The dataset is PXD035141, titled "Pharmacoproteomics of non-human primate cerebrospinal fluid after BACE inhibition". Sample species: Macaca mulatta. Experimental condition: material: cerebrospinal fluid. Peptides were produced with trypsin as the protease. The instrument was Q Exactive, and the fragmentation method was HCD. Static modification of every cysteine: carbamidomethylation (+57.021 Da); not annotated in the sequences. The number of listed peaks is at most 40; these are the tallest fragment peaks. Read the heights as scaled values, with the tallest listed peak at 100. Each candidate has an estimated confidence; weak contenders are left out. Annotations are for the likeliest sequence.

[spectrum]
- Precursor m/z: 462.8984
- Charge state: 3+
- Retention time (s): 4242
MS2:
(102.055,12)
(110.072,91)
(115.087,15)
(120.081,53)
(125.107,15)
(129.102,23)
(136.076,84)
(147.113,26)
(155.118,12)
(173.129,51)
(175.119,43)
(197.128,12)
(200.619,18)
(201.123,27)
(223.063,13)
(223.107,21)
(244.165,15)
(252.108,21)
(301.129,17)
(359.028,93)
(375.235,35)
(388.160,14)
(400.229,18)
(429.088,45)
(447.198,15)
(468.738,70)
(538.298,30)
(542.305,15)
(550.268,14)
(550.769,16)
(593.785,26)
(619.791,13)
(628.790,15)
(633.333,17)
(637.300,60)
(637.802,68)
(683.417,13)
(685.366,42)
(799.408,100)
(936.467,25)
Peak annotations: {"imm H": 110.072, "imm F": 120.081, "imm Y": 136.076, "a2": 173.129, "y1": 175.119, "b2": 201.123, "internal HN": 252.108, "internal YH": 301.129, "y3": 375.235, "internal SYH": 388.160, "y7++": 468.738, "y4": 538.298, "y8++": 550.268, "y8++ 13C": 550.769, "y9++": 593.785, "y10-NH3++": 628.790, "y10++": 637.300, "y10++ 13C": 637.802, "y5": 685.366, "y6": 799.408, "y7": 936.467}
What it could be:
- LSSYHNFYSIR, probability 0.99
Mods: none
Calculated mass: 1385.6728 Da
Precursor mass error: +0.4 ppm
Share of listed intensity explained: 69%
Bond coverage: 9 of 10
Residues whose order the peaks leave open: S9-I10